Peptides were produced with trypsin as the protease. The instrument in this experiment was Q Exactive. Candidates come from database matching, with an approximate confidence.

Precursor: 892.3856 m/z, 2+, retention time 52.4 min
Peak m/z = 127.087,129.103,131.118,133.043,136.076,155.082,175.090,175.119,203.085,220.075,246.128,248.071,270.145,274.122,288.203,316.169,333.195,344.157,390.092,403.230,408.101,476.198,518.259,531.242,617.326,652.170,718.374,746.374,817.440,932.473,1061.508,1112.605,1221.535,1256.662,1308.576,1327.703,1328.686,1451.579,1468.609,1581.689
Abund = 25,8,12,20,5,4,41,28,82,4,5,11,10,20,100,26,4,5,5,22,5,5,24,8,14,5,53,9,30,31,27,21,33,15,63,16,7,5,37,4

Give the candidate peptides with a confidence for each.
AMIC(cam)SC(cam)EDVTVDDIR
Reliability: 0.99

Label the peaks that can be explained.
imm. C(cam) (133.043) | a2 (175.090) | y1 (175.119) | b2 (203.085) | int(C(cam)S-28) (220.075) | int(IC(cam)-28) (246.128) | int(C(cam)S) (248.071) | int(IC(cam)) (274.122) | y2 (288.203) | b3 (316.169) | int(C(cam)SC(cam)-18) (390.092) | y3 (403.230) | int(C(cam)SC(cam)) (408.101) | b4 (476.198) | y4 (518.259) | y5 (617.326) | y6 (718.374) | y7 (817.440) | y8 (932.473) | y9 (1061.508) | y10 (1221.535) | y11 (1308.576) | y12-17 (1451.579) | y12 (1468.609) | y13 (1581.689)
Another precursor seems to contribute: ATGNIAGSPGLVGTGIAGDR/2 at m/z 892.47, with b4 (344.157) | y12 (1112.605) | y14 (1256.662) | y15 (1327.703)